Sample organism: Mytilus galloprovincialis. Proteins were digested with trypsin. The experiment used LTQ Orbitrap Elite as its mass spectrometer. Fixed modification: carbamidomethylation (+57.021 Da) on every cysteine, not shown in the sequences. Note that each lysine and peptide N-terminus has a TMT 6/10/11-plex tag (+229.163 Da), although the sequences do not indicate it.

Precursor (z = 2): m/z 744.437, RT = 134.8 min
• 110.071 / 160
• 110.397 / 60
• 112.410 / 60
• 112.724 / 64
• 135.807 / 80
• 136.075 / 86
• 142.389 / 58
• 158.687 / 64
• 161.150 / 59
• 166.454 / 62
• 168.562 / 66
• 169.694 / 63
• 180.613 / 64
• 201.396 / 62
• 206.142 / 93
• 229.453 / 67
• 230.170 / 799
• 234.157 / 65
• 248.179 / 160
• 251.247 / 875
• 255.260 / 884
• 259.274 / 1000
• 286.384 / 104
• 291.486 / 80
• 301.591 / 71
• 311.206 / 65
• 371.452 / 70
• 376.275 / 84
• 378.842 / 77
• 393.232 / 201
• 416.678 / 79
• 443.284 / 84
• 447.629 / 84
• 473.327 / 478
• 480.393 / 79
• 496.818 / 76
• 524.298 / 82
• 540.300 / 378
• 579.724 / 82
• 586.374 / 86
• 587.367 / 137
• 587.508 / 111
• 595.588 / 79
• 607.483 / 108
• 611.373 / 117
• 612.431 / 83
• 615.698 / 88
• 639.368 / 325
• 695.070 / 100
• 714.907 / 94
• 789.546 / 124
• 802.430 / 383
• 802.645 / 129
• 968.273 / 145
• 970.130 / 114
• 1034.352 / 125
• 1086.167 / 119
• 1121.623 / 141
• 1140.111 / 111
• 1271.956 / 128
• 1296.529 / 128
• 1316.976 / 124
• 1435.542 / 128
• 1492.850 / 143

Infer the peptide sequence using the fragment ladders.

Since the precursor at m/z 744.437 has charge 2+, its neutral mass is 1486.859 Da.

The y ions, taken from the C-terminus, build up from water plus a proton (19.018):
y1 376.275: +357.257 = K(+229.16)
y2 473.327: +97.052 = P
y3 587.367: +114.040 = N
From the end of the y ladder to the whole peptide (MH+): 900.50 = a gap, not read here

b-ion series, N-terminus onward, starting at 1.007 (a proton):
b1 393.232: +392.225 = Y with the terminal +229.16
b2 540.300: +147.068 = F
b3 639.368: +99.068 = V
b4 802.430: +163.062 = Y

Between the cleavages of b 802.430 and y 587.367, by the precursor mass: 99.08 = V

The sequence assigned to this spectrum is YFVYVNPK, and its computed mass is 1486.859 Da.

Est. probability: 99%
Fragment ions:
y1	376.275
y2	473.327
y3	587.367
b1	393.232
b2	540.300
b3	639.368
b4	802.430
a3	611.373
Imm-Y	136.075
cleaved tag	230.170